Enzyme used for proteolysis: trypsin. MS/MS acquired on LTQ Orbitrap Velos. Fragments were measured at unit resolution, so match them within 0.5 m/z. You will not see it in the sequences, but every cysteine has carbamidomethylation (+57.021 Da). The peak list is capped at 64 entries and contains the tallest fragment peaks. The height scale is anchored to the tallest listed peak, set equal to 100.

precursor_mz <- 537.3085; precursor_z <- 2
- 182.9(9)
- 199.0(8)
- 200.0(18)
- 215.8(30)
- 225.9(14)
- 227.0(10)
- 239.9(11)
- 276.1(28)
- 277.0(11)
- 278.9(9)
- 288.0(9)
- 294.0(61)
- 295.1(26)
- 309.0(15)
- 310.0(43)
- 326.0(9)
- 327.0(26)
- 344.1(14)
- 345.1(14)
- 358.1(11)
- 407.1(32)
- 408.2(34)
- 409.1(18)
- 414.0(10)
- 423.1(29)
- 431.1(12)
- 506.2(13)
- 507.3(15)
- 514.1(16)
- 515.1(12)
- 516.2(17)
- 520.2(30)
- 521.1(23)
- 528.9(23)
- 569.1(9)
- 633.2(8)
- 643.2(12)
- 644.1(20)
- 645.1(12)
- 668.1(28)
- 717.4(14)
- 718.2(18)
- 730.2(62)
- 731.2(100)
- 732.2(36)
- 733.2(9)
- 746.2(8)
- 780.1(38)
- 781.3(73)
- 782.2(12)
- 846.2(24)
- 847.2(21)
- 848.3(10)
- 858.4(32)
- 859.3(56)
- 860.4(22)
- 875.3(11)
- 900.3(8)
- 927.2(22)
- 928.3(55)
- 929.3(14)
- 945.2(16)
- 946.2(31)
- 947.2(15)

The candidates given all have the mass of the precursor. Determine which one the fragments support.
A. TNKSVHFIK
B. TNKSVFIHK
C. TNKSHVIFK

The peptide is TNKSHVIFK (C).

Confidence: confident
Peak identities:
215.8: b2+
294.0: y2+
326.0: b3-H2O+
327.0: b3-NH3+
344.1: b3+
407.1: y3+
414.0: b4-NH3+
431.1: b4+
506.2: y4+
643.2: y5+
730.2: y6+
780.1: b7+
858.4: y7+
927.2: b8+